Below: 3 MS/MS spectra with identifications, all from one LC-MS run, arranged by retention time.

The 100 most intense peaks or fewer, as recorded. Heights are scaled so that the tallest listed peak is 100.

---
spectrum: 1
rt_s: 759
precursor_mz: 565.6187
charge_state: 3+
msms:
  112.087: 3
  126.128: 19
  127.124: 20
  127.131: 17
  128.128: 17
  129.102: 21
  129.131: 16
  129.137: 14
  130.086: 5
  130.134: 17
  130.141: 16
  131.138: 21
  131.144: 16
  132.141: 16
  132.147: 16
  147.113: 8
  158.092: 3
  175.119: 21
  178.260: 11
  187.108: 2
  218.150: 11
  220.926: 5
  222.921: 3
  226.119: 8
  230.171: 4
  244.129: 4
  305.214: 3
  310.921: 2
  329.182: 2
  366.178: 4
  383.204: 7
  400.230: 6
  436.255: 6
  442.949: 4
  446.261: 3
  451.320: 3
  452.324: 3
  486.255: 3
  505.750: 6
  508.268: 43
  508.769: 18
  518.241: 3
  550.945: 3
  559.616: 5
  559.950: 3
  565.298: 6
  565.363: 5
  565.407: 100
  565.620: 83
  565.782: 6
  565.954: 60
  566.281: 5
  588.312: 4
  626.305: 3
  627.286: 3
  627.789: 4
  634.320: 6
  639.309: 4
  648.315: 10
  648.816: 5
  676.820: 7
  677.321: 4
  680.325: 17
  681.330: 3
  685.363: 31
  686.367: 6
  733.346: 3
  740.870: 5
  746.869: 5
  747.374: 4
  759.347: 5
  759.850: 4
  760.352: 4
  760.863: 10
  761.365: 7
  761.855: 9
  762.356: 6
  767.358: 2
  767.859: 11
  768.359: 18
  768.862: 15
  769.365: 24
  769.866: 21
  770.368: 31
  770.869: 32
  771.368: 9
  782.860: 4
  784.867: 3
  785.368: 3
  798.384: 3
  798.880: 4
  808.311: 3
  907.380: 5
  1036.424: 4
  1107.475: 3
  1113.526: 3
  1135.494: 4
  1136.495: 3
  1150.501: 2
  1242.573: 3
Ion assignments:
* 175.119 = y1 +R
* 400.230 = y3 +PQ
* 588.312 = y5 +ST
* 685.363 = y6 +P
* 508.268 = y9++ +SSR
* 436.255 = b1 +(tmtpro)-M
* 680.325 = b3 +ED
* 767.358 = b4 +S
* 505.750 = b6++ +SR
* 648.315 = b9++ +PST
* 760.863 = b11++ +PQ
* 158.092 = y1-NH3
* 383.204 = y3-NH3
* 1113.526 = y10-NH3
* 1242.573 = y11-NH3
* 639.309 = b9-H2O++
* 559.616 = prec-H2O+++
* 565.620 = prec+++
* 112.087 = imm. R-NH3
* 305.214 = cleaved tag
* 126.128 = reporter ion
* 127.124 = reporter ion
* 127.131 = reporter ion
* 128.128 = reporter ion
* 129.131 = reporter ion
* 129.137 = reporter ion
* 130.134 = reporter ion
* 130.141 = reporter ion
* 131.138 = reporter ion
* 131.144 = reporter ion
* 132.141 = reporter ion
* 132.147 = reporter ion
* 508.769 = y9++ iso1
* 559.950 = prec-H2O+++ iso1
* 565.954 = prec+++ iso1
* 648.816 = b9++ iso1
* 681.330 = b3 iso1
* 686.367 = y6 iso1
* 761.365 = b11++ iso1
Possible identities:
* (tmtpro)-MEDSSRPSTPQR - 0.99
Modified residues: a TMTpro tag on the N-terminus
Monoisotopic mass: 1693.8378 Da
Precursor error: -2.1 ppm
Precursor neutral mass: 1693.834 Da

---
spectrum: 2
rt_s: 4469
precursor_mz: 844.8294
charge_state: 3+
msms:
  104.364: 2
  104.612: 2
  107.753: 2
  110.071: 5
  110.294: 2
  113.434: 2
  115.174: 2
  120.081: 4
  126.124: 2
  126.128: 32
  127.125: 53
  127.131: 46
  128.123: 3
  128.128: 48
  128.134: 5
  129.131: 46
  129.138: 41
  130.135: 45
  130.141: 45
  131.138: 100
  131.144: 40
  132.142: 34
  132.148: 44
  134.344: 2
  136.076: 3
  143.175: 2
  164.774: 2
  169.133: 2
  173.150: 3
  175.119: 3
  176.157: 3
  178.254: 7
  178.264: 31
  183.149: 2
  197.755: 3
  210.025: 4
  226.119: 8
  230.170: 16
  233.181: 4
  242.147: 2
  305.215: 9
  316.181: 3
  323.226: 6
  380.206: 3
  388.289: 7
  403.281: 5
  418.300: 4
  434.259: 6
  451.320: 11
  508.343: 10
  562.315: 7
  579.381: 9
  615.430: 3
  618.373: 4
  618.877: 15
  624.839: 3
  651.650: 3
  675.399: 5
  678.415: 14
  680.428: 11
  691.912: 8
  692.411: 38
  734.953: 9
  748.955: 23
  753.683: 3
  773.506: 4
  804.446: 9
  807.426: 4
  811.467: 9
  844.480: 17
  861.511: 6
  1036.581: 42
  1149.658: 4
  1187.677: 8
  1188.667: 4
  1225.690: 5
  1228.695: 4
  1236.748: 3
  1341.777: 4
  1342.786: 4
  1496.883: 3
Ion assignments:
* 451.320 = y1 +K(tmtpro)
* 508.343 = y2 +G
* 579.381 = y3 +A
* 680.428 = y4 +T
* 811.467 = y5 +M
* 1036.581 = y7 +PQ
* 1149.658 = y8 +I
* 434.259 = b1 +(tmtpro)-E
* 562.315 = b2 +Q
* 675.399 = b3 +I
* 804.446 = b4 +E
* 1236.748 = b5 +K(tmtpro)
* 618.877 = b5++
* 692.411 = b6++ +F
* 748.955 = b7++ +I
* 861.511 = b9++ +PQ
* 226.119 = internal PQ
* 120.081 = imm. F
* 305.215 = cleaved tag
* 126.124 = reporter ion
* 126.128 = reporter ion
* 127.125 = reporter ion
* 127.131 = reporter ion
* 128.123 = reporter ion
* 128.128 = reporter ion
* 128.134 = reporter ion
* 129.131 = reporter ion
* 129.138 = reporter ion
* 130.135 = reporter ion
* 130.141 = reporter ion
* 131.138 = reporter ion
* 131.144 = reporter ion
* 132.142 = reporter ion
* 132.148 = reporter ion
Possible identities:
* (tmtpro)-EQIEK(tmtpro)FIPQMTAGK(tmtpro) - 0.99
Modified residues: a TMTpro tag on the N-terminus, a TMTpro tag on K5 and a TMTpro tag on K14
Monoisotopic mass: 2531.4603 Da
Precursor error: +2.4 ppm
Precursor neutral mass: 2531.466 Da

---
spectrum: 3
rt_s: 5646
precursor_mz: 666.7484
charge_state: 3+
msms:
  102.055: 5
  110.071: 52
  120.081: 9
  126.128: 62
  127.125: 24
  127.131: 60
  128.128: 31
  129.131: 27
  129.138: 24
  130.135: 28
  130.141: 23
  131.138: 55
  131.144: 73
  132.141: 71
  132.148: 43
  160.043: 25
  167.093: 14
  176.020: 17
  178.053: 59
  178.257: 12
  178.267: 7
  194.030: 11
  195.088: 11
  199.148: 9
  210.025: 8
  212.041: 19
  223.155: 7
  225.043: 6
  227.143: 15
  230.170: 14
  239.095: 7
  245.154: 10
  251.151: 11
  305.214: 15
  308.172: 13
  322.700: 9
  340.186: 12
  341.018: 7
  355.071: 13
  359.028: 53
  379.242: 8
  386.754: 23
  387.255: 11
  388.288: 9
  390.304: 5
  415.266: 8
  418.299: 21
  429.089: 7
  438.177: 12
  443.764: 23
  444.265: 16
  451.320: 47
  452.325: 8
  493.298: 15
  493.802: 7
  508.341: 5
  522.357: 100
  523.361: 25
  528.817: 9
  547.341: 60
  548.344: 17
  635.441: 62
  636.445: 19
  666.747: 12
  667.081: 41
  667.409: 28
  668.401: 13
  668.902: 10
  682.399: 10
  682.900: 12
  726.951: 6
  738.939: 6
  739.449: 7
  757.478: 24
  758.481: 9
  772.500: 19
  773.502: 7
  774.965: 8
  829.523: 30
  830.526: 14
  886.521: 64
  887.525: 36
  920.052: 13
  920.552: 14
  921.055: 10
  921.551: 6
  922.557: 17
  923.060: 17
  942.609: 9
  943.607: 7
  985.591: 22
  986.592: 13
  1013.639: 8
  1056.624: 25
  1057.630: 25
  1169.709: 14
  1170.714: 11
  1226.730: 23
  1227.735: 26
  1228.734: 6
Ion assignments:
* 451.320 = y1 +K(tmtpro)
* 522.357 = y2 +A
* 635.441 = y3 +L
* 772.500 = y4 +H
* 386.754 = y4++
* 829.523 = y5 +G
* 415.266 = y5++
* 942.609 = y6 +L
* 1013.639 = y7 +A
* 418.299 = b1 +(tmtpro)-I
* 547.341 = b2 +E
* 757.478 = b4 +PL
* 886.521 = b5 +E
* 985.591 = b6 +V
* 1056.624 = b7 +A
* 1169.709 = b8 +L
* 1226.730 = b9 +G
* 682.399 = b10++ +H
* 738.939 = b11++ +L
* 390.304 = a1
* 666.747 = prec+++
* 167.093 = internal GH-CO
* 195.088 = internal GH
* 223.155 = internal HL-CO
* 251.151 = internal HL
* 308.172 = internal LGH
* 340.186 = internal EPL
* 102.055 = imm. E
* 110.071 = imm. H
* 305.214 = cleaved tag
* 126.128 = reporter ion
* 127.125 = reporter ion
* 127.131 = reporter ion
* 128.128 = reporter ion
* 129.131 = reporter ion
* 129.138 = reporter ion
* 130.135 = reporter ion
* 130.141 = reporter ion
* 131.138 = reporter ion
* 131.144 = reporter ion
* 132.141 = reporter ion
* 132.148 = reporter ion
* 387.255 = y4++ iso1
* 452.325 = y1 iso1
* 523.361 = y2 iso1
* 548.344 = b2 iso1
* 636.445 = y3 iso1
* 682.900 = b10++ iso1
* 758.481 = b4 iso1
* 773.502 = y4 iso1
* 830.526 = y5 iso1
* 887.525 = b5 iso1
* 943.607 = y6 iso1
* 986.592 = b6 iso1
* 1057.630 = b7 iso1
* 1170.714 = b8 iso1
* 1227.735 = b9 iso1
* 1228.734 = b9 iso2
Possible identities:
* (tmtpro)-IEPLEVALGHLAK(tmtpro) - 0.99
Modified residues: a TMTpro tag on the N-terminus and a TMTpro tag on K13
Monoisotopic mass: 1997.2170 Da
Precursor error: +3.2 ppm
Precursor neutral mass: 1997.223 Da

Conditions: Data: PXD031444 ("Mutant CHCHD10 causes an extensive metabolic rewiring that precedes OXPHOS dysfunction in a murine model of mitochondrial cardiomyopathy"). The sample was obtained from Mus musculus. Digestion was done with trypsin. Instrument used: Orbitrap Fusion Lumos. Fragmentation used: HCD.